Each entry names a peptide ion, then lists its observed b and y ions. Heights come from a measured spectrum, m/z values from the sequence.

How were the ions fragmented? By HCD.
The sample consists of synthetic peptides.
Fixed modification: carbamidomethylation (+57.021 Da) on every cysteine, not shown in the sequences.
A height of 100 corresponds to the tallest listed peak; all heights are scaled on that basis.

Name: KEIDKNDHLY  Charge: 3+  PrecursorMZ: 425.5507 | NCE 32
[
    182.081 = 100 (y1)
    258.145 = 7 (b2)
    295.165 = 26 (y2)
    371.229 = 14 (b3)
    432.224 = 12 (y3)
    452.712 = 7 (y7++)
    486.256 = 15 (b4)
    490.743 = 31 (b8++)
    509.254 = 5 (y8++)
    547.251 = 9 (y4)
    573.775 = 5 (y9++)
    614.351 = 3 (b5)
    661.294 = 18 (y5)
    789.389 = 7 (y6)
    843.421 = 3 (b7)
    904.416 = 18 (y7)
]

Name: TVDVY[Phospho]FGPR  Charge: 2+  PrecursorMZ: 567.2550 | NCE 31
[
    175.119 = 1 (y1)
    201.123 = 20 (b2)
    272.172 = 4 (y2)
    316.150 = 13 (b3)
    329.193 = 5 (y3)
    409.683 = 2 (y6++)
    467.197 = 1 (y7++)
    476.262 = 11 (y4)
    719.291 = 27 (y5)
    818.360 = 19 (y6)
    933.387 = 100 (y7)
    1032.455 = 1 (y8)
]

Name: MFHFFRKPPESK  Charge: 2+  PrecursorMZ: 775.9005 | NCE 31
[
    147.113 = 14 (y1)
    234.145 = 30 (y2)
    279.116 = 2 (b2)
    363.187 = 2 (y3)
    416.175 = 73 (b3)
    460.240 = 23 (y4)
    546.284 = 6 (b8++)
    557.293 = 85 (y5)
    563.244 = 16 (b4)
    568.317 = 6 (y9++)
    594.810 = 7 (b9++)
    636.846 = 100 (y10++)
    659.332 = 32 (b10++)
    685.388 = 14 (y6)
    702.848 = 23 (b11++)
    841.489 = 9 (y7)
    866.413 = 19 (b6)
    988.557 = 37 (y8)
    994.508 = 67 (b7)
    1091.561 = 9 (b8)
    1135.626 = 46 (y9)
    1272.685 = 15 (y10)
    1317.656 = 12 (b10)
]

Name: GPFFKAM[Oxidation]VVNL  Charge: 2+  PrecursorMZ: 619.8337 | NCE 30
[
    132.102 = 14 (y1)
    155.081 = 52 (b2)
    246.145 = 100 (y2)
    302.150 = 32 (b3)
    345.213 = 10 (y3)
    398.197 = 30 (b7++)
    447.731 = 28 (b8++)
    449.218 = 17 (b4)
    497.265 = 10 (b9++)
    554.286 = 6 (b10++)
    577.313 = 16 (b5)
    648.350 = 13 (b6)
    790.449 = 9 (y7)
    795.386 = 50 (b7)
    894.454 = 86 (b8)
    937.518 = 13 (y8)
    993.523 = 64 (b9)
    1084.586 = 10 (y9)
    1107.566 = 9 (b10)
]

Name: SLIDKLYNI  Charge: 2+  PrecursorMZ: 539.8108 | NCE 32
[
    132.102 = 24 (y1)
    201.123 = 100 (b2)
    246.145 = 24 (y2)
    314.207 = 7 (b3)
    409.208 = 13 (y3)
    429.234 = 6 (b4)
    496.295 = 6 (y8++)
    522.292 = 13 (y4)
    650.387 = 20 (y5)
    670.413 = 27 (b6)
    765.414 = 66 (y6)
    833.477 = 17 (b7)
    878.498 = 85 (y7)
    947.520 = 6 (b8)
]

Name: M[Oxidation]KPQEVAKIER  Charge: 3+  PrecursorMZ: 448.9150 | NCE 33
[
    175.119 = 23 (y1)
    209.126 = 1 (y3++)
    273.174 = 5 (y4++)
    276.138 = 8 (b2)
    304.162 = 7 (y2)
    308.692 = 6 (y5++)
    315.649 = 3 (b5++)
    358.227 = 5 (y6++)
    417.246 = 28 (y3)
    422.748 = 2 (y7++)
    486.777 = 10 (y8++)
    501.249 = 3 (b4)
    535.304 = 100 (y9++)
    545.341 = 23 (y4)
    599.351 = 8 (y10++)
    616.378 = 44 (y5)
    630.292 = 10 (b5)
    715.446 = 16 (y6)
    729.360 = 2 (b6)
    800.397 = 3 (b7)
    844.489 = 28 (y7)
    972.547 = 12 (y8)
    1069.600 = 2 (y9)
]

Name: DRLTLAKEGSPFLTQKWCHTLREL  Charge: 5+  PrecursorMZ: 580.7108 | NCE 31
[
    132.102 = 39 (y1)
    385.219 = 13 (b3)
    417.246 = 13 (y3)
    464.267 = 13 (b8++)
    486.267 = 26 (b4)
    491.254 = 17 (y11+++)
    510.616 = 9 (b14+++)
    528.949 = 9 (y12+++)
    536.293 = 78 (b10++)
    553.302 = 9 (b15+++)
    557.777 = 9 (y8++)
    599.351 = 43 (b5)
    610.322 = 26 (y14+++)
    621.824 = 30 (y9++)
    631.377 = 35 (y5)
    639.333 = 4 (y15+++)
    658.354 = 74 (b12++)
    670.388 = 70 (b6)
    685.854 = 26 (y10++)
    714.896 = 17 (b13++)
    736.377 = 100 (y11++)
    768.436 = 17 (y6)
    792.919 = 35 (y12++)
    798.483 = 9 (b7)
    805.427 = 13 (y20+++)
    866.454 = 13 (y13++)
    914.980 = 9 (y14++)
    928.467 = 13 (y7)
    1114.546 = 9 (y8)
]

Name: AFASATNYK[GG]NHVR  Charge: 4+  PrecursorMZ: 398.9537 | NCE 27
[
    175.119 = 39 (y1)
    219.113 = 71 (b2)
    263.148 = 4 (y4++)
    274.187 = 34 (y2)
    290.150 = 12 (b3)
    377.182 = 12 (b4)
    382.532 = 12 (y8+++)
    384.217 = 32 (y5++)
    406.211 = 11 (y9+++)
    411.246 = 24 (y3)
    448.219 = 6 (b5)
    465.749 = 91 (y6++)
    522.770 = 85 (y7++)
    525.289 = 70 (y4)
    573.294 = 100 (y8++)
    608.813 = 92 (y9++)
    652.329 = 100 (y10++)
    687.847 = 16 (y11++)
    767.427 = 45 (y5)
    930.490 = 26 (y6)
    1044.533 = 14 (y7)
]

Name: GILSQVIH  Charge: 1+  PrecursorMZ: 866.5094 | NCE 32
[
    156.077 = 100 (y1)
    171.113 = 12 (b2)
    269.161 = 94 (y2)
    284.197 = 46 (b3)
    368.229 = 35 (y3)
    371.229 = 27 (b4)
    496.288 = 12 (y4)
    499.287 = 40 (b5)
    583.320 = 27 (y5)
    598.356 = 78 (b6)
    696.404 = 19 (y6)
    711.440 = 17 (b7)
]

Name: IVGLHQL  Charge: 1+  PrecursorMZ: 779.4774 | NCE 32
[
    213.160 = 7 (b2)
    260.160 = 15 (y2)
    270.181 = 29 (b3)
    383.265 = 8 (b4)
    397.219 = 100 (y3)
    510.303 = 6 (y4)
    520.324 = 68 (b5)
    567.325 = 31 (y5)
    648.383 = 49 (b6)
    666.393 = 20 (y6)
]